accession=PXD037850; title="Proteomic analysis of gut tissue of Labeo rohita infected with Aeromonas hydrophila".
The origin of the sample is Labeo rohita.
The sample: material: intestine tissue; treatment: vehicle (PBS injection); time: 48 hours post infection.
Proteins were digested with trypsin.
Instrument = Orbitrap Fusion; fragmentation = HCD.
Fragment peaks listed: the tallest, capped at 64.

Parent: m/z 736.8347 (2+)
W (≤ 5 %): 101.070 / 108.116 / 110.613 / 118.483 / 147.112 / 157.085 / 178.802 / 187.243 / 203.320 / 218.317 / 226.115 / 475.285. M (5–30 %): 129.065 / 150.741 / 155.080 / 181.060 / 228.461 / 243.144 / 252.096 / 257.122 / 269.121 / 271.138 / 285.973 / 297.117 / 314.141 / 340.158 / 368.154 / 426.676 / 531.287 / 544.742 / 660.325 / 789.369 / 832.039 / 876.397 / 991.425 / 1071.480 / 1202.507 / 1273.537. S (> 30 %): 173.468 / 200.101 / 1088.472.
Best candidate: GAAANPDSEEQQQK, probability 99%
Modified residues: none
Molecular formula: C58H93N19O26
Theoretical neutral mass: 1471.6539 Da
Precursor mass error: +0.6 ppm
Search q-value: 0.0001
Taxon: Labeo rohita
Observed mass: 1471.655 Da
Peak annotations: 1088.472 y9, 200.101 b3, 544.742 y9(2+), 1202.507 y10, 368.154 b5-NH3, 876.397 y7, 271.138 b4, 991.425 y8, 257.122 QQ internal, 129.065 b2, 243.144 a4, 531.287 y4, 660.325 y5, 789.369 y6, 147.112 y1, 101.070 a2